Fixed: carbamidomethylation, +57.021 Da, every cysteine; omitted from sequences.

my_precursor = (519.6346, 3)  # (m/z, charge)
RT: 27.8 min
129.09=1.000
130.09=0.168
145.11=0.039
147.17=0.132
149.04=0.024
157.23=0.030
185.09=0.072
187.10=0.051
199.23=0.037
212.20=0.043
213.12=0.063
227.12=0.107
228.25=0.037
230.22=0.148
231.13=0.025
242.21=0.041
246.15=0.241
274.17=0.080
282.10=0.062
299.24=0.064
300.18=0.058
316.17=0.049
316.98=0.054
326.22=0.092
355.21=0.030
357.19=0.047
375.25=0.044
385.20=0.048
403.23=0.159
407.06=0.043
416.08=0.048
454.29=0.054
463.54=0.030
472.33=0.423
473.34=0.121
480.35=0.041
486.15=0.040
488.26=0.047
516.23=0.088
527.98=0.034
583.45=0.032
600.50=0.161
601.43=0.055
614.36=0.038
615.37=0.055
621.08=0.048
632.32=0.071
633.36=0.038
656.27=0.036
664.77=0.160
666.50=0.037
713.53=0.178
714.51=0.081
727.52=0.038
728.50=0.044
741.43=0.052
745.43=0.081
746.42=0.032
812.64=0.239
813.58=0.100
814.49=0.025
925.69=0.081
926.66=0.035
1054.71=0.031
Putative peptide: TKSGEEIVLKPEVK (prob. 99%)
Chemical formula: C69H121N17O23 | Calculated mass: 1555.8821 Da | Mass error: -0.1 ppm | Intensity explained: 66% | Backbone bonds with an ion: 11 of 13 | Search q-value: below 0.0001 | From protein: Isocitrate dehydrogenase [NADP] (MSMEG_1654, A0QSZ3) | Measured neutral mass: 1555.882 Da
Assigned peaks:
  147.17 y1
  246.15 y2
  375.25 y3
  472.33 y4
  600.50 y5
  713.53 y6
  812.64 y7
  407.06 y7^2+
  925.69 y8
  463.54 y8^2+
  1054.71 y9
  527.98 y9^2+
  621.08 y11^2+
  664.77 y12^2+
  230.22 b2
  632.32 b6
  745.43 b7
  129.09 y1-H2O
  212.20 b2-H2O
  299.24 b3-H2O
  614.36 b6-H2O
  615.37 b6-NH3
  473.34 y4 isotope
  601.43 y5 isotope
  633.36 b6 isotope
  714.51 y6 isotope
  746.42 b7 isotope
  813.58 y7 isotope
  926.66 y8 isotope

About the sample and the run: Species of origin: Mycolicibacterium smegmatis. The sample: material: whole cells; medium: Middlebrook 7H9; time: mid-exponential phase (OD600 0.8); genotype: wild type. The protease used was trypsin. Measurements were performed with Orbitrap Fusion as the instrument. The fragment scans are low resolution (about ±0.5 m/z).